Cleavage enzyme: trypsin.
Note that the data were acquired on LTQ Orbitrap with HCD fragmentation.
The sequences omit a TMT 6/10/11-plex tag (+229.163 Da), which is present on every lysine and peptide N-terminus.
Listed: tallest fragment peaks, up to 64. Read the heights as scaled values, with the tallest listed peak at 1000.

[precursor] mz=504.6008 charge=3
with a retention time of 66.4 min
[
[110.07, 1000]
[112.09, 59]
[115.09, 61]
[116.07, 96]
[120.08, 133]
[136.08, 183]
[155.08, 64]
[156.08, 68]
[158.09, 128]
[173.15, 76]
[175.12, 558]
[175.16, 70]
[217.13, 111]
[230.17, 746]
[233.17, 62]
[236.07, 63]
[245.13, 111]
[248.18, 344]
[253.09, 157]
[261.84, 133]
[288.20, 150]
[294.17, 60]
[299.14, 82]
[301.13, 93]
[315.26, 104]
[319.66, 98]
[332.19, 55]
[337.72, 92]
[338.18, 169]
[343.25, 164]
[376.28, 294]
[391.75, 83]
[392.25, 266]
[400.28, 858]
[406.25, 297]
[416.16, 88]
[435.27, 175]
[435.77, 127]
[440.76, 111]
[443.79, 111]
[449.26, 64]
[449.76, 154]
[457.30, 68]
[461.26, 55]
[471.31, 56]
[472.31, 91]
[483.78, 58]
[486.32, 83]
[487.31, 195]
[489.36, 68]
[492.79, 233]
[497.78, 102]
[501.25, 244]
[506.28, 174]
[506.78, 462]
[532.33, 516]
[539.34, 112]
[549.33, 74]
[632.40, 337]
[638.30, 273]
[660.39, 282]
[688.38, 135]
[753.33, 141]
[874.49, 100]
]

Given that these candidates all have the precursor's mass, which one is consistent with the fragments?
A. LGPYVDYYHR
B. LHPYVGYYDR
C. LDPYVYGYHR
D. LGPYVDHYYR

It is D, LGPYVDHYYR.

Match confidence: almost certain
Ion assignments: H immonium at 110.07 | R-NH3 immonium at 112.09 | Y immonium at 136.08 | y1-NH3 at 158.09 | y1 at 175.12 | cleaved tag at 230.17 | a1 at 315.26 | y4++ at 319.66 | y2 at 338.18 | b1 at 343.25 | b2 at 400.28 | internal-DHY at 416.16 | y3 at 501.25 | b7++ at 506.28 | a4 at 632.40 | y4 at 638.30 | b4 at 660.39 | y5 at 753.33 | b6 at 874.49